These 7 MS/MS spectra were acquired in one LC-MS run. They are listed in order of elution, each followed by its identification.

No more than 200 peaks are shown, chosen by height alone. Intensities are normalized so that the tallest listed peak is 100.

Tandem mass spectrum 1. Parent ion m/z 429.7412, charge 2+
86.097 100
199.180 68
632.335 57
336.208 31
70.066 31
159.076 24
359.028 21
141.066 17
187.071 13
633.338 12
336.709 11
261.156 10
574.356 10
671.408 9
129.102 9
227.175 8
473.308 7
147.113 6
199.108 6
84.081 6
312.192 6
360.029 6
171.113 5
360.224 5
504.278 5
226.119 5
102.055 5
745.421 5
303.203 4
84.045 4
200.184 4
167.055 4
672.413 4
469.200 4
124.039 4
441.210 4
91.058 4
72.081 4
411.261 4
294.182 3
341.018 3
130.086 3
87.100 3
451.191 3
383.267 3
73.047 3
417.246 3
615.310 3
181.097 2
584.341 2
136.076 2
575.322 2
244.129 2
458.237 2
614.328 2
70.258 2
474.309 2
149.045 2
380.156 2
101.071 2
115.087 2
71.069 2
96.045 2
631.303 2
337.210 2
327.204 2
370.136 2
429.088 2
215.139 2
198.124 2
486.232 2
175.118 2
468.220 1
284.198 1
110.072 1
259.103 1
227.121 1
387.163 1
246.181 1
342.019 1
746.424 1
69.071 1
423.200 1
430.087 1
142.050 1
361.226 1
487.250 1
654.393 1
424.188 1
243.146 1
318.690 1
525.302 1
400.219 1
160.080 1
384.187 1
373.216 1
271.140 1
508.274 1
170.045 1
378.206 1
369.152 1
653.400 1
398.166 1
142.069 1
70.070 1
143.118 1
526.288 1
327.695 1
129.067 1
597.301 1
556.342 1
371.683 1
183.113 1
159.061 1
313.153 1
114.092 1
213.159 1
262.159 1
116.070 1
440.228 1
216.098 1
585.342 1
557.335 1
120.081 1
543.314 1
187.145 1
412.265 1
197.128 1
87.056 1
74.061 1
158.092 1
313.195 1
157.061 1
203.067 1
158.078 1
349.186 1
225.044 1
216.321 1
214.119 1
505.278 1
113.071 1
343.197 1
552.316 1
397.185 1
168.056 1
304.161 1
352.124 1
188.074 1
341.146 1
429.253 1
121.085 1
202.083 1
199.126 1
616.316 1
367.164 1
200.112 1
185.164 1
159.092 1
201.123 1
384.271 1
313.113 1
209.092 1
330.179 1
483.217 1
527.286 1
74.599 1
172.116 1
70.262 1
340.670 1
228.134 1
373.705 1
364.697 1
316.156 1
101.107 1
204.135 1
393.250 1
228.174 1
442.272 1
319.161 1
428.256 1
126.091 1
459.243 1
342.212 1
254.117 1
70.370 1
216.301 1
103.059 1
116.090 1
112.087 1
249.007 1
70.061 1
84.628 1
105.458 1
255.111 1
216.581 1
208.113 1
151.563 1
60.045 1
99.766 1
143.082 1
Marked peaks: 147.113 y1; 261.156 y2; 360.224 y3; 473.308 y4; 574.356 y5; 671.408 y6; 336.208 y6²⁺; 187.071 b2; 129.102 y1-H2O; 130.086 y1-NH3; 243.146 y2-H2O; 244.129 y2-NH3; 342.212 y3-H2O; 343.197 y3-NH3; 556.342 y5-H2O; 557.335 y5-NH3; 653.400 y6-H2O; 327.204 y6-H2O²⁺; 327.695 y6-NH3²⁺; 367.164 b4-H2O; 159.076 a2; 171.113 int(PT-CO); 181.097 int(PT-H2O); 185.164 int(LV-CO); 187.145 int(TL-CO); 197.128 int(TL-H2O); 199.108 int(PT); 213.159 int(LV); 214.119 int(VN); 215.139 int(TL); 294.182 int(PTL-H2O); 312.192 int(PTL); 411.261 int(PTLV); 525.302 int(PTLVN); 70.066 imm. P; 72.081 imm. V; 74.061 imm. T; 84.045 imm. E-H2O; 84.081 imm. K-NH3; 86.097 imm. L/I; 87.056 imm. N; 101.107 imm. K; 102.055 imm. E; 87.100 imm. L/I isotope; 103.059 imm. E isotope; 160.080 a2 isotope; 172.116 int(PT-CO) isotope; 188.074 b2 isotope; 200.112 int(PT) isotope; 262.159 y2 isotope; 313.195 int(PTL) isotope; 336.709 y6²⁺ isotope; 337.210 y6²⁺ 2nd isotope; 361.226 y3 isotope; 412.265 int(PTLV) isotope; 474.309 y4 isotope; 672.413 y6 isotope
Proposed sequence: GEPTLVNK selected as M+1 (0.99)
Molecular formula: C37H64N10O13; Intensity explained: 49%; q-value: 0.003

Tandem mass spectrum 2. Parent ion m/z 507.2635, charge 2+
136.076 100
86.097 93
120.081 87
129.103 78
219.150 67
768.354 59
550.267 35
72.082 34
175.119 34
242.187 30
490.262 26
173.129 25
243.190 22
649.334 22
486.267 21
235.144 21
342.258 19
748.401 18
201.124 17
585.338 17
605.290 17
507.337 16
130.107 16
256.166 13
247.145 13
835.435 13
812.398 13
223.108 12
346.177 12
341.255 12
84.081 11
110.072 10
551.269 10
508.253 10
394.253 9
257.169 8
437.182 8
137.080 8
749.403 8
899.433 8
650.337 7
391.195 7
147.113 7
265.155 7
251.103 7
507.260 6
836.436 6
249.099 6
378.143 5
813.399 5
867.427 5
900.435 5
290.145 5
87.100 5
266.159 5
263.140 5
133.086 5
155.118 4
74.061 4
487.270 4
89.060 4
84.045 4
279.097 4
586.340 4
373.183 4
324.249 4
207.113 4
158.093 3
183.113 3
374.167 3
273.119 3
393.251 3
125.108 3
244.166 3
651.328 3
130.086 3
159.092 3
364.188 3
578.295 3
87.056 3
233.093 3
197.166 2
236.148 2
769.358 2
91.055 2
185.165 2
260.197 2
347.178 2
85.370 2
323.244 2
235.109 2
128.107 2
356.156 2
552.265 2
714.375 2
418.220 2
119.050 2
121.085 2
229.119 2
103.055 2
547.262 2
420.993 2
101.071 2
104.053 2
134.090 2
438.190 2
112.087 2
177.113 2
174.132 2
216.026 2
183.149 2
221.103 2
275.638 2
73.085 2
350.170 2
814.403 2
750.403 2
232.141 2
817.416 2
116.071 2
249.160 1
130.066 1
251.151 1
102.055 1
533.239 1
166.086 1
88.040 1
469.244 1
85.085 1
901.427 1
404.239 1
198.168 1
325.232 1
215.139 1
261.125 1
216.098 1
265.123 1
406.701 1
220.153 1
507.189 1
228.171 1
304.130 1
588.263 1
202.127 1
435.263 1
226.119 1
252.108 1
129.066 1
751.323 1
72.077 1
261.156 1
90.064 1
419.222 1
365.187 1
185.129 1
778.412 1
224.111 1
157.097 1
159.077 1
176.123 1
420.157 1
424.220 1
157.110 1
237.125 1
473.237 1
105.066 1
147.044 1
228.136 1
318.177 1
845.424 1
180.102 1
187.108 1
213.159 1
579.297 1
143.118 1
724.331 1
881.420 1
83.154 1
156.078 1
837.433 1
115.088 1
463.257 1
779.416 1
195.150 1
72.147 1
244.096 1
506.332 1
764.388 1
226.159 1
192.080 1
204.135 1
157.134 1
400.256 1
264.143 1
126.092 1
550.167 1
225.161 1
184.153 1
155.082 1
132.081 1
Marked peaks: 175.119 y1; 290.145 y2; 437.182 y3; 550.267 y4; 275.638 y4²⁺; 649.334 y5; 812.398 y6; 406.701 y6²⁺; 899.433 y7; 201.124 b2; 364.188 b3; 463.257 b4; 157.110 y1-H2O; 158.093 y1-NH3; 273.119 y2-NH3; 373.183 y3-CH4SO; 420.157 y3-NH3; 486.267 y4-CH4SO; 533.239 y4-NH3; 585.338 y5-CH4SO; 748.401 y6-CH4SO; 835.435 y7-CH4SO; 881.420 y7-H2O; 183.113 b2-H2O; 346.177 b3-H2O; 173.129 a2; 435.263 a4; 350.170 int(SYV); 72.082 imm. V; 86.097 imm. L/I; 88.040 imm. D; 104.053 imm. M; 112.087 imm. R-NH3; 136.076 imm. Y; 73.085 imm. V isotope; 87.100 imm. L/I isotope; 137.080 imm. Y isotope; 174.132 a2 isotope; 176.123 y1 isotope; 202.127 b2 isotope; 347.178 b3-H2O isotope; 438.190 y3 isotope; 487.270 y4-CH4SO isotope; 551.269 y4 isotope; 586.340 y5-CH4SO isotope; 650.337 y5 isotope; 749.403 y6-CH4SO isotope; 750.403 y6-CH4SO 2nd isotope; 813.399 y6 isotope; 814.403 y6 2nd isotope; 836.436 y7-CH4SO isotope; 837.433 y7-CH4SO 2nd isotope; 900.435 y7 isotope
Proposed sequence: LSYVLM(+15.99)DR selected as M+1 (0.99)
Molecular formula: C44H73N11O14S; Intensity explained: 42%; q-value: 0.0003

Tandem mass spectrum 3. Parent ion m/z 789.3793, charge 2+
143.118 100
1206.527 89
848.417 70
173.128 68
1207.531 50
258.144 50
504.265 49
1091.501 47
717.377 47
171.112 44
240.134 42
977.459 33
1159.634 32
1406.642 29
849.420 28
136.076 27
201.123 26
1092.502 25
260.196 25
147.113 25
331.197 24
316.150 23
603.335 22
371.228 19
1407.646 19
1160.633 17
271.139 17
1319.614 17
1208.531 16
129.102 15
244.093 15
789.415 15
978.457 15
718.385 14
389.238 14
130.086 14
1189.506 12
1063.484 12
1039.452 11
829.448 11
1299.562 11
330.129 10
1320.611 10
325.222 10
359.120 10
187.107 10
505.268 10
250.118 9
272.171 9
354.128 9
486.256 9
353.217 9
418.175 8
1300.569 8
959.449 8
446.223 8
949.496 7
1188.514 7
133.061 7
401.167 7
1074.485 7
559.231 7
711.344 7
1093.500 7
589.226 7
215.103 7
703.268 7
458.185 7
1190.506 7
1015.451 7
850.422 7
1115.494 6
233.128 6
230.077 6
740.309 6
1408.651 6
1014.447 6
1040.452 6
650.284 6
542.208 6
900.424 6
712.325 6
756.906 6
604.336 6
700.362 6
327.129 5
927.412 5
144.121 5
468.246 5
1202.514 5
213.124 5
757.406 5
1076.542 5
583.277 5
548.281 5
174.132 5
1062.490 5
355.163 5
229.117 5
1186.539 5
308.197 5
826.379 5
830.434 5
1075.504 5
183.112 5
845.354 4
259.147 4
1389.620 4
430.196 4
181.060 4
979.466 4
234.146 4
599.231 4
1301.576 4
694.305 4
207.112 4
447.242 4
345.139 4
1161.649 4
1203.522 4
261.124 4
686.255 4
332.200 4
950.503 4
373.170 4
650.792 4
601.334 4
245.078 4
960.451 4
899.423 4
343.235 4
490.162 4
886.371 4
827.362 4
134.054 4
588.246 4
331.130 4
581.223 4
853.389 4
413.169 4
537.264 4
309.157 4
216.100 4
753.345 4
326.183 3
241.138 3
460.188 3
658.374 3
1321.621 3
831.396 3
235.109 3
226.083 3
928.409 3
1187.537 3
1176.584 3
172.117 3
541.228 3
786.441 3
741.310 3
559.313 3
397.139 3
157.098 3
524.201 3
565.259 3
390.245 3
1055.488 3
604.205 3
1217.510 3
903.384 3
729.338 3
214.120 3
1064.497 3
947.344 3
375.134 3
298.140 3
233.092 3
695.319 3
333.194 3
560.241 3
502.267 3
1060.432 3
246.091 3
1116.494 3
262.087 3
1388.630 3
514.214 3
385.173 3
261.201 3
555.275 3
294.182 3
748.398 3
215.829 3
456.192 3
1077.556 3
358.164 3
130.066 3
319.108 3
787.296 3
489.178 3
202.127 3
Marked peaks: 147.113 y1; 260.196 y2; 389.238 y3; 504.265 y4; 603.335 y5; 717.377 y6; 848.417 y7; 977.459 y8; 1091.501 y9; 1206.527 y10; 1319.614 y11; 1406.642 y12; 171.112 b2; 258.144 b3; 371.228 b4; 486.256 b5; 729.338 b7; 1188.514 b11; 129.102 y1-H2O; 130.086 y1-NH3; 831.396 y7-NH3; 959.449 y8-H2O; 1189.506 y10-NH3; 1388.630 y12-H2O; 1389.620 y12-NH3; 695.319 y12-NH3²⁺; 240.134 b3-H2O; 353.217 b4-H2O; 468.246 b5-H2O; 583.277 b6-NH3; 1055.488 b10-H2O; 143.118 a2; 343.235 a4; 173.128 int(IS-CO); 183.112 int(IS-H2O); 187.107 int(VD-CO); 201.123 int(IS); 214.120 int(NV); 215.103 int(VD); 226.083 int(NE-H2O); 229.117 int(LD); 230.077 int(DN); 244.093 int(NE); 245.078 int(DE); 246.091 int(MN); 298.140 int(SLD-H2O); 316.150 int(SLD); 359.120 int(DNE); 375.134 int(NEM); 458.185 int(NVDE); 460.188 int(MNVD); 489.178 int(NEMN); 490.162 int(DNEM); 144.121 a2 isotope; 172.117 b2 isotope; 174.132 int(IS-CO) isotope; 202.127 int(IS) isotope; 241.138 b3-H2O isotope; 259.147 b3 isotope; 261.201 y2 isotope; 390.245 y3 isotope; 505.268 y4 isotope; 604.336 y5 isotope; 718.385 y6 isotope; 849.420 y7 isotope; 850.422 y7 2nd isotope; 960.451 y8-H2O isotope; 978.457 y8 isotope; 979.466 y8 2nd isotope; 1092.502 y9 isotope; 1093.500 y9 2nd isotope; 1190.506 y10-NH3 isotope; 1207.531 y10 isotope; 1208.531 y10 2nd isotope; 1320.611 y11 isotope; 1321.621 y11 2nd isotope; 1407.646 y12 isotope; 1408.651 y12 2nd isotope
Proposed sequence: GISLDNEMNVDELK selected as M+1 (0.99)
Molecular formula: C65H109N17O26S; Intensity explained: 65%; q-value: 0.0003

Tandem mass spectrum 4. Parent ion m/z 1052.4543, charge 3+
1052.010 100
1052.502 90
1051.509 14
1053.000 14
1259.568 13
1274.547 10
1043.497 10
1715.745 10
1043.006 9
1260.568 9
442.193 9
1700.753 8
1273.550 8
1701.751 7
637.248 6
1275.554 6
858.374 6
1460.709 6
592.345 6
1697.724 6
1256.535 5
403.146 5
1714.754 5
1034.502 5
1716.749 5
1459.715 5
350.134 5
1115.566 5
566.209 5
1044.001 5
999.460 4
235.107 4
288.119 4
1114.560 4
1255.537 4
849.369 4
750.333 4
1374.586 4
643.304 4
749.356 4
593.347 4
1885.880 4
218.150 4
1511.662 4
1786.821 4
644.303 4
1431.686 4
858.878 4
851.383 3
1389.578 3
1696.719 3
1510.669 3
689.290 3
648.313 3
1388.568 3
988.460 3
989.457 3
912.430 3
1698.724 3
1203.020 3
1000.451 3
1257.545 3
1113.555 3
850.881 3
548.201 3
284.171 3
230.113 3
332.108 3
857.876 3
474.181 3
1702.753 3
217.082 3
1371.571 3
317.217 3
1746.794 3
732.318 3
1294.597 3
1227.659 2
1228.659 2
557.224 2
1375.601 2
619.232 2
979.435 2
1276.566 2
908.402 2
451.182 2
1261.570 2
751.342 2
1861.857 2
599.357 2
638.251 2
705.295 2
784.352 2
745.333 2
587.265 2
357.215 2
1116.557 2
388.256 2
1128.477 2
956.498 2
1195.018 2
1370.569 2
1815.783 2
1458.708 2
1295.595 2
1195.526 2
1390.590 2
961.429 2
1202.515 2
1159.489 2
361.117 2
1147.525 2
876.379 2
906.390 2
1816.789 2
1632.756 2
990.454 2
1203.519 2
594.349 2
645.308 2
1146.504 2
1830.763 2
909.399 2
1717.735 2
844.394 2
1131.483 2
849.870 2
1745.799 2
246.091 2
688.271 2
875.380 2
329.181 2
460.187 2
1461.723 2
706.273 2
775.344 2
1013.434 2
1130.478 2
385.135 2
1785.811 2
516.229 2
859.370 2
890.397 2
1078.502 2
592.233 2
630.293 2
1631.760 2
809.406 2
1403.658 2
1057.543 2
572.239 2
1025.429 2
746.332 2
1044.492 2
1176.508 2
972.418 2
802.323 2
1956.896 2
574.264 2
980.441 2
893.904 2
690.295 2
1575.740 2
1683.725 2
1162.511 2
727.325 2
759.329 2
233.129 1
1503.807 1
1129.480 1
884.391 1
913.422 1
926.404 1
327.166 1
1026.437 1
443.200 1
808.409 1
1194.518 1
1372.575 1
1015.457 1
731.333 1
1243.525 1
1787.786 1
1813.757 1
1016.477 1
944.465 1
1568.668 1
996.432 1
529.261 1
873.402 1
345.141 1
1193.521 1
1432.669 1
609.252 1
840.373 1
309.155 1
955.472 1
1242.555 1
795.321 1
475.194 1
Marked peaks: 284.171 y2; 648.313 y5; 749.356 y6; 999.460 y8; 1162.511 y9; 1259.568 y10; 630.293 y10²⁺; 1374.586 y11; 1700.753 y14; 850.881 y14²⁺; 1815.783 y15; 235.107 b2; 350.134 b3; 451.182 b4; 566.209 b5; 637.248 b6; 750.333 b7; 908.402 b9; 979.435 b10; 1078.502 b11; 1683.725 y14-NH3; 548.201 b5-H2O; 619.232 b6-H2O; 732.318 b7-H2O; 890.397 b9-H2O; 961.429 b10-H2O; 609.252 a6; 230.113 int(SAA); 288.119 int(ADT); 309.155 int(PTQ-H2O); 327.166 int(PTQ); 329.181 int(SAAV); 332.108 int(DTD); 345.141 int(TQD); 403.146 int(ADTD); 442.193 int(DPTQ); 443.200 int(DPTQ) isotope; 638.251 b6 isotope; 751.342 b7 isotope; 851.383 y14²⁺ isotope; 909.399 b9 isotope; 980.441 b10 isotope; 1260.568 y10 isotope; 1261.570 y10 2nd isotope; 1375.601 y11 isotope; 1701.751 y14 isotope; 1702.753 y14 2nd isotope; 1816.789 y15 isotope
Proposed sequence: YADTDAISAAVNM(+15.99)DPTQDPYSYTSNYHK selected as M+1 (0.90) / YADTDAISAAVN(+0.98)M(+15.99)DPTQDPYSYTSNYHK (0.10)
Deamidation and a 13C precursor both add about 1 Da.
Molecular formula: C136H196N34O51S; Intensity explained: 21%; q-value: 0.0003

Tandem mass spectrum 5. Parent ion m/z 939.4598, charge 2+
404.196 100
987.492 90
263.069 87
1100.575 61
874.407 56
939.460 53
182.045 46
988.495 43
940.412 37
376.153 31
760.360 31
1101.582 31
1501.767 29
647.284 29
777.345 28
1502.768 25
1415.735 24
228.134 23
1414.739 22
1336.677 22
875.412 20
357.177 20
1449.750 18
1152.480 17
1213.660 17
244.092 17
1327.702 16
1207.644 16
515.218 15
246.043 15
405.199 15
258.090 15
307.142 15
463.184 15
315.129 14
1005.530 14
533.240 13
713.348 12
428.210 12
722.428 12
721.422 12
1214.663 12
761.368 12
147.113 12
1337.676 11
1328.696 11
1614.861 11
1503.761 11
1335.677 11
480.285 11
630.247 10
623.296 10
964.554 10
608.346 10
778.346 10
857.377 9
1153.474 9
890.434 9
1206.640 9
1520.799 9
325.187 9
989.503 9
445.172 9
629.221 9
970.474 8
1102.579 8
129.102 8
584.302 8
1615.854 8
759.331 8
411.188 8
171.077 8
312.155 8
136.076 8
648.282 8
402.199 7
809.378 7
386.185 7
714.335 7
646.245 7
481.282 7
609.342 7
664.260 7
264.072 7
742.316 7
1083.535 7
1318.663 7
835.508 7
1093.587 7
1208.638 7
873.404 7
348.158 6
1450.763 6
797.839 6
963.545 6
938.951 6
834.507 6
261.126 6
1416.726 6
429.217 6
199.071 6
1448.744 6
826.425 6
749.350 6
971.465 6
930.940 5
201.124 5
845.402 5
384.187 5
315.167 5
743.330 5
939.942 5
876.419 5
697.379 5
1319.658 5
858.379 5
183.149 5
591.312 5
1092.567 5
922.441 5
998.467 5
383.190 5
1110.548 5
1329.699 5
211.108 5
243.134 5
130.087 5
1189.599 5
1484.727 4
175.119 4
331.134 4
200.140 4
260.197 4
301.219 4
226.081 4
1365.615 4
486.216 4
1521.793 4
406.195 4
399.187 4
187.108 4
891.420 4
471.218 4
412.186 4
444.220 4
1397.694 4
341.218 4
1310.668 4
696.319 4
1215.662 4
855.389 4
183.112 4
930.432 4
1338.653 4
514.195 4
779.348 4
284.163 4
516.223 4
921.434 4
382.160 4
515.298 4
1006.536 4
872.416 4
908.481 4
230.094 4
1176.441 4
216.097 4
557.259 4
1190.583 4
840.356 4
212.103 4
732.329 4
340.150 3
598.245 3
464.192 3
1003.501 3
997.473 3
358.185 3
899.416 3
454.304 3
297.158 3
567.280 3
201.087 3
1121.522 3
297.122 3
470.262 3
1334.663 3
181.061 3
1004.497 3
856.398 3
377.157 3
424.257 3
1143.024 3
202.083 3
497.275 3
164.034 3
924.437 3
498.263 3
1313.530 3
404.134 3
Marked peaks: 147.113 y1; 307.142 y2; 404.196 y3; 533.240 y4; 647.284 y5; 760.360 y6; 874.407 y7; 987.492 y8; 1100.575 y9; 1213.660 y10; 1327.702 y11; 1414.739 y12; 1501.767 y13; 1614.861 y14; 263.069 b2; 376.153 b3; 463.184 b4; 664.260 b6; 777.345 b7; 890.434 b8; 129.102 y1-H2O; 130.087 y1-NH3; 386.185 y3-H2O; 857.377 y7-NH3; 970.474 y8-NH3; 1310.668 y11-NH3; 1484.727 y13-NH3; 199.071 b2-CH4SO; 312.155 b3-CH4SO; 399.187 b4-CH4SO; 445.172 b4-H2O; 486.216 b5-CH4SO; 646.245 b6-H2O; 713.348 b7-CH4SO; 759.331 b7-H2O; 826.425 b8-CH4SO; 872.416 b8-H2O; 873.404 b8-NH3; 348.158 a3; 749.350 a7; 183.112 int(LS-H2O); 200.140 int(NL-CO); 201.124 int(LS); 202.083 int(SN); 216.097 int(NE-CO); 226.081 int(NE-H2O); 228.134 int(NL); 230.094 int(PC(+57.02)-CO); 244.092 int(NE); 258.090 int(PC(+57.02)); 261.126 int(M(+15.99)L); 297.158 int(SNL-H2O); 315.167 int(SNL); 341.218 int(NLI); 357.177 int(LNE); 402.199 int(LSSN); 454.304 int(NLIL); 471.218 int(NLNE); 264.072 b2 isotope; 377.157 b3 isotope; 405.199 y3 isotope; 464.192 b4 isotope; 648.282 y5 isotope; 761.368 y6 isotope; 778.346 b7 isotope; 779.348 b7 2nd isotope; 858.379 y7-NH3 isotope; 875.412 y7 isotope; 876.419 y7 2nd isotope; 988.495 y8 isotope; 989.503 y8 2nd isotope; 1101.582 y9 isotope; 1102.579 y9 2nd isotope; 1214.663 y10 isotope; 1215.662 y10 2nd isotope; 1328.696 y11 isotope; 1329.699 y11 2nd isotope; 1415.735 y12 isotope; 1502.768 y13 isotope; 1503.761 y13 2nd isotope; 1615.854 y14 isotope
Proposed sequence: DM(+15.99)LSSNLILNLNEPC(+57.02)K selected as M+1 (0.99)
Molecular formula: C78H133N21O28S2; Intensity explained: 59%; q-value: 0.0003

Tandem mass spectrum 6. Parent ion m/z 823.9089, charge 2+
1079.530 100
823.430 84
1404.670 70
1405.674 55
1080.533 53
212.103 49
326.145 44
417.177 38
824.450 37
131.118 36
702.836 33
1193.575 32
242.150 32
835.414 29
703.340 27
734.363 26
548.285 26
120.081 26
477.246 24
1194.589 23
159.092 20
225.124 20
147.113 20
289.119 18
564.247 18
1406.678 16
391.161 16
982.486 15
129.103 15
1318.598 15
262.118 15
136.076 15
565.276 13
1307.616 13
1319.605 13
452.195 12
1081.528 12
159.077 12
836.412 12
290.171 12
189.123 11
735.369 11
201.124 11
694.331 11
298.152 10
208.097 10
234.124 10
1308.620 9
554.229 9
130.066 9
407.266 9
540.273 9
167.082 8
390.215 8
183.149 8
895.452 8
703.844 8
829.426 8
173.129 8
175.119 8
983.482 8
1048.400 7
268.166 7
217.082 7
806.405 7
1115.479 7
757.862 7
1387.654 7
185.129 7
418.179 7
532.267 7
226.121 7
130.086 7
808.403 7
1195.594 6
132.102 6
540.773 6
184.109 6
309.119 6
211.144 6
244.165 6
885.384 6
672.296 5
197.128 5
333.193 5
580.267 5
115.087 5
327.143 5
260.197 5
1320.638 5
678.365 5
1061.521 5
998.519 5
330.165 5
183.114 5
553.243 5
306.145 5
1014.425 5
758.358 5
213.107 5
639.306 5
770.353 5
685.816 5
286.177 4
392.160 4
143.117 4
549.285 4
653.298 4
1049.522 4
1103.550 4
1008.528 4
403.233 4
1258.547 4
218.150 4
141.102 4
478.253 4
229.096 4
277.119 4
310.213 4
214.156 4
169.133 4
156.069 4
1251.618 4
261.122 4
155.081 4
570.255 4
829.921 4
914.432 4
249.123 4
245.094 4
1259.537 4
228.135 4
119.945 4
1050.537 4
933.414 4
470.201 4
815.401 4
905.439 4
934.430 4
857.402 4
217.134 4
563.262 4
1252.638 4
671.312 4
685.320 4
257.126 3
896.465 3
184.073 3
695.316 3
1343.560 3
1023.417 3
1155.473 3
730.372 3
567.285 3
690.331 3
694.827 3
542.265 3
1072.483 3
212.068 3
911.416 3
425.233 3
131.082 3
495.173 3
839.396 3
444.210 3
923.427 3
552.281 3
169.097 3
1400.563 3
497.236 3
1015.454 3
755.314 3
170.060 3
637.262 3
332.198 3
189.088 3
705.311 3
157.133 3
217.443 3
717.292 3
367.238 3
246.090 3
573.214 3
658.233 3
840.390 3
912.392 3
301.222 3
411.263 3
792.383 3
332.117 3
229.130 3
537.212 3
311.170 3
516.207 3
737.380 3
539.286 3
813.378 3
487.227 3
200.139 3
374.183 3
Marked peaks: 147.113 y1; 333.193 y2; 390.215 y3; 477.246 y4; 548.285 y5; 734.363 y6; 835.414 y7; 982.486 y8; 1079.530 y9; 540.273 y9²⁺; 1193.575 y10; 1307.616 y11; 1404.670 y12; 702.836 y12²⁺; 242.150 b2; 567.285 b5; 129.103 y1-H2O; 130.086 y1-NH3; 1061.521 y9-H2O; 1387.654 y12-NH3; 694.331 y12-NH3²⁺; 757.862 y13-H2O²⁺; 225.124 b2-NH3; 214.156 a2; 131.082 int(AS-CO); 159.077 int(AS); 184.109 int(PN-CO); 212.103 int(PN); 226.121 int(QP); 229.096 int(NN); 249.123 int(FT); 326.145 int(PNN); 671.312 int(PNNPFT); 120.081 imm. F; 159.092 imm. W; 213.107 int(PN) isotope; 478.253 y4 isotope; 540.773 y9²⁺ isotope; 549.285 y5 isotope; 694.827 y12-NH3²⁺ isotope; 703.340 y12²⁺ isotope; 703.844 y12²⁺ 2nd isotope; 735.369 y6 isotope; 758.358 y13-H2O²⁺ isotope; 836.412 y7 isotope; 983.482 y8 isotope; 1080.533 y9 isotope; 1081.528 y9 2nd isotope; 1194.589 y10 isotope; 1195.594 y10 2nd isotope; 1308.620 y11 isotope; 1405.674 y12 isotope; 1406.678 y12 2nd isotope
Proposed sequence: LQPNNPFTWASGWK selected as M+1 (0.99)
Molecular formula: C78H108N20O20; Intensity explained: 51%; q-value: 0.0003

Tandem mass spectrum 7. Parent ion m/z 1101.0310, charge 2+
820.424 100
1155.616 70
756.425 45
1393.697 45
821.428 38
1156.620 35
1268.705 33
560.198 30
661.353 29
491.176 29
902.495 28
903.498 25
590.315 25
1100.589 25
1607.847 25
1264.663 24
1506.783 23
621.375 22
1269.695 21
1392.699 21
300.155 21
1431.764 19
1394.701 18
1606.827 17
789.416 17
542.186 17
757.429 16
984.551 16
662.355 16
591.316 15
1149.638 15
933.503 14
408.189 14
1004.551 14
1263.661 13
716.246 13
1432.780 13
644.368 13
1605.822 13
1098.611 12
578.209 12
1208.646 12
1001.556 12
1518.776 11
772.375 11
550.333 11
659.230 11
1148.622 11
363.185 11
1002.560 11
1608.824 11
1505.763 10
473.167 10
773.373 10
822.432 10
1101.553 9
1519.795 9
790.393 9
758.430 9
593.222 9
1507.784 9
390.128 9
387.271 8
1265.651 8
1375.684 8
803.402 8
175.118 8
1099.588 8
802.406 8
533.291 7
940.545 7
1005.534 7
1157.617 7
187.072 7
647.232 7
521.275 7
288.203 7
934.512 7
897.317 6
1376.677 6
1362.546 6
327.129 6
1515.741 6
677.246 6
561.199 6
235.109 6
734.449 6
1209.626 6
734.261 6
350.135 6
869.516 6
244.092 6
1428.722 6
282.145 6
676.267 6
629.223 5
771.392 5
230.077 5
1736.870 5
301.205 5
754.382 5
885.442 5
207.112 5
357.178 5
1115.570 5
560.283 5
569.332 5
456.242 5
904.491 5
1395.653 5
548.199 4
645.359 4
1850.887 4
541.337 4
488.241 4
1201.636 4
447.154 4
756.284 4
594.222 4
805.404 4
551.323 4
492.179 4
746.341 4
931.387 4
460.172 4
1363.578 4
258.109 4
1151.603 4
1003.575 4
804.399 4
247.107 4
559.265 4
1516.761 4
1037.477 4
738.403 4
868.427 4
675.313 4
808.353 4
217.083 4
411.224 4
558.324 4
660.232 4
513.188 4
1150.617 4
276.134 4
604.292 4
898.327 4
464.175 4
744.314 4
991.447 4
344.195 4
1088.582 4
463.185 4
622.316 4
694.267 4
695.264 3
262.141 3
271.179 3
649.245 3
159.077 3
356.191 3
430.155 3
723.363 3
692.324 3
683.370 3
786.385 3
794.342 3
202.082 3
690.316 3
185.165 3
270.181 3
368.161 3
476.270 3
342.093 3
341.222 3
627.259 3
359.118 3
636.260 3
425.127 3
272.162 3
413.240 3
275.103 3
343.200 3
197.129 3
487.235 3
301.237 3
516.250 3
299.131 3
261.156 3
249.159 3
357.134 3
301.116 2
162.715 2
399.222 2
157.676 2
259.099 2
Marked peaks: 262.141 y2; 363.185 y3; 476.270 y4; 533.291 y5; 590.315 y6; 661.353 y7; 789.416 y8; 902.495 y9; 1001.556 y10; 1148.622 y11; 1263.661 y12; 1392.699 y13; 1505.763 y14; 1606.827 y15; 868.427 y16²⁺; 235.109 b2; 350.135 b3; 464.175 b4; 593.222 b5; 694.267 b6; 771.392 y8-H2O; 772.375 y8-NH3; 984.551 y10-NH3; 1375.684 y13-NH3; 447.154 b4-NH3; 676.267 b6-H2O; 677.246 b6-NH3; 207.112 a2; 272.162 int(GLT); 301.116 int(ADN); 359.118 int(DNE); 430.155 int(ADNE); 591.316 y6 isotope; 594.222 b5 isotope; 662.355 y7 isotope; 773.373 y8-NH3 isotope; 903.498 y9 isotope; 1002.560 y10 isotope; 1264.663 y12 isotope; 1376.677 y13-NH3 isotope; 1393.697 y13 isotope; 1394.701 y13 2nd isotope
Proposed sequence: YADNETIEDFVLQAGGLTDK selected as M+2 (0.99)
Molecular formula: C96H147N23O36; Intensity explained: 27%; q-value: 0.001

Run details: organism=Segatella baroniae B14. Experimental condition: strain: B14; material: cells; medium: M2-B. The peptides come from proteins digested with trypsin. Precursors were fragmented using HCD; instrument: Q Exactive HF.